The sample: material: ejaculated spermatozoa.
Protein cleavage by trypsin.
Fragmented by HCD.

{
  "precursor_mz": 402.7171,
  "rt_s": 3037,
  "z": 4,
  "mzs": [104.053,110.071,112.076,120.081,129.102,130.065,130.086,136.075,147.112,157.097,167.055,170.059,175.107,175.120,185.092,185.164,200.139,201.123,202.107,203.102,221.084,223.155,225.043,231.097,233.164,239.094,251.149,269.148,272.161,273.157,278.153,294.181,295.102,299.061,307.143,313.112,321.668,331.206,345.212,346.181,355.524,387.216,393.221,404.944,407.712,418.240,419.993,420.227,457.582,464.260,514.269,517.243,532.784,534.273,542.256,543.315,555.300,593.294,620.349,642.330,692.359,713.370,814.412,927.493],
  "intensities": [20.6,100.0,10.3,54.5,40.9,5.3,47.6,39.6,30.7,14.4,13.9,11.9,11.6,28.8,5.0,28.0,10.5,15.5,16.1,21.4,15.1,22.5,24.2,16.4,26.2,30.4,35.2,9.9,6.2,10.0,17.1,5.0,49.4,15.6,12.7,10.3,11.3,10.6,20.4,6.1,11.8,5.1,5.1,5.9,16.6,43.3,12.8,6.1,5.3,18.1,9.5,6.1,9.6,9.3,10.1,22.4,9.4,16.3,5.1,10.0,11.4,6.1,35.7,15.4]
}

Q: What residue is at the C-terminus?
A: The residue is arginine (R).

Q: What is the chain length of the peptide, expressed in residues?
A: It has 15 residues.

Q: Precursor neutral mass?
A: A neutral mass of 1606.839 Da follows from (m/z − 1.00728) × 4.

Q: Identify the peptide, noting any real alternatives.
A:
  TTEVLHITASHSVGR (99%)

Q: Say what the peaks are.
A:
110.071: Imm-H
175.107: a_2
175.120: y_1
185.092: b_2-18
203.102: b_2
269.148: y_5-18^2
278.153: y_5^2
321.668: y_6^2
331.206: y_3
355.524: y_10^3
393.221: y_11^3
407.712: y_8^2
418.240: y_4
464.260: y_9^2
532.784: y_10^2
555.300: y_5
642.330: y_6
713.370: y_7
814.412: y_8
927.493: y_9

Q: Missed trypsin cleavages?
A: Count: 0.

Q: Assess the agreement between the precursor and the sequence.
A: Theoretical m/z 402.7180; mass error -2.1 ppm.